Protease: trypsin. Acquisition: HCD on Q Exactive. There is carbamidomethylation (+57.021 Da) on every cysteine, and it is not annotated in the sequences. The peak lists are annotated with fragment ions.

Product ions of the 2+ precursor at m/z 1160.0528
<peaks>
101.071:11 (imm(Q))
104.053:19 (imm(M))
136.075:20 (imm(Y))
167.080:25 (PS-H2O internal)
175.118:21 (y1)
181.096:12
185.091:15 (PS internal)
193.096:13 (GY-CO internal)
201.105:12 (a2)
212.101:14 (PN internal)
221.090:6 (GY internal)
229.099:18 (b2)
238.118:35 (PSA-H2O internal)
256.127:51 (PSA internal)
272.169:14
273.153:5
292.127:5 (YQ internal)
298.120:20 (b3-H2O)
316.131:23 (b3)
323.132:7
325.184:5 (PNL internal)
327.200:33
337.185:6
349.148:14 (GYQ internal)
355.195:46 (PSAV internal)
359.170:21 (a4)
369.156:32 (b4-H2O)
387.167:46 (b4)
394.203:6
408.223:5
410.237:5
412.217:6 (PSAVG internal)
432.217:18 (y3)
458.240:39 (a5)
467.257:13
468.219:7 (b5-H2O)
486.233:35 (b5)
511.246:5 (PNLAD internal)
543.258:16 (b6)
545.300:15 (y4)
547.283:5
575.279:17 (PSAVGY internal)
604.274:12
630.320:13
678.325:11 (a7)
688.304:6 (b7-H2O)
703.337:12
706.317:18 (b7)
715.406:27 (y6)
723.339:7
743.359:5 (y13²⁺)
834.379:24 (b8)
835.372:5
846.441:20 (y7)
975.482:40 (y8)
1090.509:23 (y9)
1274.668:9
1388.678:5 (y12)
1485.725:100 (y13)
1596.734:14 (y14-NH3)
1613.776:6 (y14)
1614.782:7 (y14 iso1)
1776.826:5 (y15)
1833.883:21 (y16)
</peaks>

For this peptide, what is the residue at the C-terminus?
It is arginine (R).

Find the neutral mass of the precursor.
In daltons, 2318.091, from (m/z − 1.00728) × 2.

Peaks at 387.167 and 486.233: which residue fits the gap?
Here the gap is 99.066, a match for valine (V) with its residue mass of 99.068.

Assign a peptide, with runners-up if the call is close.
MPSAVGYQPNLADEMGLLQER
Reliability: high

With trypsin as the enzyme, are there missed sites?
No site was missed.

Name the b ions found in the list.
b2, b3, b4, b5, b6, b7 and b8.

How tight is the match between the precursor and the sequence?
m/z calculated: 1160.0590. Resulting error: -5.4 ppm.

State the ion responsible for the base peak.
You are looking at y13 at m/z 1485.725, which corresponds to the last 13 residues (PNLADEMGLLQER), charge 1+.